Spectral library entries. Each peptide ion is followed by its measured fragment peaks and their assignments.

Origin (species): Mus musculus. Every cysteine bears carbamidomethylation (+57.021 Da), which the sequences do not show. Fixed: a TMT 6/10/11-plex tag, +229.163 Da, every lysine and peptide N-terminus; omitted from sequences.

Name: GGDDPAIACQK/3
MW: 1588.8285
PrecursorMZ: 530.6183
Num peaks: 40
110.072 3
116.017 2
133.044 8 C(cam) immonium
157.134 2
178.065 3
204.081 2 int AC-CO
215.049 2
230.171 25 intact tag
232.076 3 int AC
248.181 3
269.664 3
332.687 3 y3++
336.164 9
344.214 2 b2
361.240 2
376.277 39 y1
402.220 7
402.256 4
419.246 2
459.241 19 b3
486.327 2 y2-H2O
487.309 13 y2-NH3
502.283 7
503.304 2
504.336 28 y2
556.258 5 b4-H2O
573.266 5
574.269 100 b4
627.332 2
647.340 2 y3-NH3
664.367 25 y3
671.322 14 b5
714.364 30 a6
735.404 26 y4
741.356 3
742.359 67 b6
827.449 4 a7
848.489 3 y5
855.444 4 b7
926.482 2 b8
Confidence: 0.99

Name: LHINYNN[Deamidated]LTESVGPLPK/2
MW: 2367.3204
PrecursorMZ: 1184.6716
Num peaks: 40
110.072 10 H immonium
138.055 6
155.082 3 int GP
173.150 4
186.154 3
188.160 4
223.156 8 int HI-CO
230.171 67 intact tag
251.151 7 int HI
315.260 19 a1
318.214 3
343.255 42 b1
347.183 5
365.194 3 int HIN
376.277 13 y1
402.220 3
452.319 19 a2
472.327 4
473.330 100 y2
480.314 58 b2
507.185 3 int NYNN[Deamidated]
541.779 3
550.292 13
565.404 8 a3
593.399 18 b3
632.311 7
683.468 8 y4
707.442 19 b4
717.400 3
740.489 17 y5
745.393 6
757.329 4
842.511 6 a5
844.462 5
870.507 5 b5
926.591 3 y7
958.507 10
984.550 6 b6
1099.577 18 b7
1212.662 4 b8
Confidence: 0.98